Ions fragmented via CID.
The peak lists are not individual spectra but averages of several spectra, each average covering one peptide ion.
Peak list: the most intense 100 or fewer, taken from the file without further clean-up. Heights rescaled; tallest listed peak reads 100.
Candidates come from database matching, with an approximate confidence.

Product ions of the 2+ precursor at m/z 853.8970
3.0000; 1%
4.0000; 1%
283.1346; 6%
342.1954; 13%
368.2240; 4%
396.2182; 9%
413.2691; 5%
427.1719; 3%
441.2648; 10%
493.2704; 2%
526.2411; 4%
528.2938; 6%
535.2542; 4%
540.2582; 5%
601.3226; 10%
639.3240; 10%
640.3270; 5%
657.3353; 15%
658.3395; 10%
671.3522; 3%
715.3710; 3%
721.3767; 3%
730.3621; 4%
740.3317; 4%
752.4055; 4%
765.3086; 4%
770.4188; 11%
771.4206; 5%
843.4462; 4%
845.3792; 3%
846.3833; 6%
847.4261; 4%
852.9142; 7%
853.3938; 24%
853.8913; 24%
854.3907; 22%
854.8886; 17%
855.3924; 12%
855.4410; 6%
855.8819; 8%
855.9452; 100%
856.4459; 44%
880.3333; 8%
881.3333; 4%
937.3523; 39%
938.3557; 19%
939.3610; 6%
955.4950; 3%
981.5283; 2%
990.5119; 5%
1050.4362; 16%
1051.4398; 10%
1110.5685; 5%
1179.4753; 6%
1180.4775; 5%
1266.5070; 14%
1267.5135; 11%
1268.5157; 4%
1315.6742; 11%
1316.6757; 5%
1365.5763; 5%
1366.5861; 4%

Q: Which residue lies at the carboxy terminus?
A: Residue: arginine (R).

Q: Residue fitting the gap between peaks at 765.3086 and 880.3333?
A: The spacing of 115.0247 matches aspartate (D), whose residue mass is 115.0269.

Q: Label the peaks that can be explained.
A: y4 = 535.2542, y6 +DD = 765.3086, y7 +D = 880.3333, y8 +G = 937.3523, y9 +I = 1050.4362, y10 +E = 1179.4753, y11 +S = 1266.5070, y12 +V = 1365.5763, b3 +LDI = 342.1954, b4 +V = 441.2648, b5 +S = 528.2938, b6 +E = 657.3353, b7 +I = 770.4188, b6-H2O = 639.3240, b7-H2O = 752.4055, a4 = 413.2691, precursor-NH3(2+) = 845.3792, precursor(2+) = 853.8913, b6-H2O M+1 = 640.3270, b6 M+1 = 658.3395, b7 M+1 = 771.4206, precursor(2+) M+1 = 854.3907, precursor(2+) M+2 = 854.8886, precursor(2+) M+3 = 855.3924, y7 M+1 = 881.3333, y8 M+1 = 938.3557, y8 M+2 = 939.3610, y9 M+1 = 1051.4398, y10 M+1 = 1180.4775, y11 M+1 = 1267.5135, y11 M+2 = 1268.5157, y12 M+1 = 1366.5861

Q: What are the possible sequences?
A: LDIVSEIGDDDSWSR (very high, 99%)

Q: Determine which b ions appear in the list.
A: b3, b4, b5, b6 and b7.

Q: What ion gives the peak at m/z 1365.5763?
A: What appears at m/z 1365.5763 is y12, namely the last 12 residues (VSEIGDDDSWSR), charge 1+.

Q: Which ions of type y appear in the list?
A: y4, y6, y7, y8, y9, y10, y11 and y12.